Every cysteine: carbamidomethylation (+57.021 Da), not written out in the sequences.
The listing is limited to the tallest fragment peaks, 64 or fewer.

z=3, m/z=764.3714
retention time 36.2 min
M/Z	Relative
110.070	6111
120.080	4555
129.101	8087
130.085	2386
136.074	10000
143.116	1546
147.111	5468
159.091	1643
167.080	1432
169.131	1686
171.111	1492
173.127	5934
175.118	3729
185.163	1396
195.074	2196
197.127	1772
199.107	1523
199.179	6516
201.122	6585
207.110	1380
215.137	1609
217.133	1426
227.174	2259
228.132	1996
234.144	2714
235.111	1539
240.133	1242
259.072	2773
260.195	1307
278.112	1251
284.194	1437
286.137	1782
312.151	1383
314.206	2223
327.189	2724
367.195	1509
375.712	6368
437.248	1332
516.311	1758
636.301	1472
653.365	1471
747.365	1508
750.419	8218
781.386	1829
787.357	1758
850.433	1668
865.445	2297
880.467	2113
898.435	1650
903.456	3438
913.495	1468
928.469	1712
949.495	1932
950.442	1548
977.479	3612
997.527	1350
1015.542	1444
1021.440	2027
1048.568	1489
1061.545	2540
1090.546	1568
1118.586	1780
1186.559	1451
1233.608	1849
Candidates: {"IIGDHTDKYVQAYFQYDSK": "probable, 90%"}
Molecular formula: C105H151N25O33
Calculated mass: 2290.0906 Da
Precursor mass error: +0.8 ppm
Share of listed intensity explained: 32%
Backbone bonds with an ion: 5 of 18
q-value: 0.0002
Measured neutral mass: 2290.092 Da
Fragment matches:
ion	m/z
imm H	110.070
imm F	120.080
y1-H2O	129.101
y1-NH3	130.085
imm Y	136.074
y1	147.111
a2	199.179
b2	227.174
y2	234.144
b3	284.194
int(IGD)	286.137
y6	787.357
Further peaks fit a co-eluting peptide: TVLVHDGQVVQKGEEVVDGPVDPHDILR, 4+, precursor 763.41. Ions: y1 175.118, b2 201.122, b3 314.206, y4 516.311, y5 653.365, y6 750.419, b8 850.433, y7 865.445, b10 1048.568, y10 1118.586, y11 1233.608

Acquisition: Sample details: organism: human gut metagenome; material: feces (ex vivo cultured gut microbiota). Digestion protease: trypsin. The measurements used Orbitrap Exploris 480 as the mass spectrometer and HCD for fragmentation.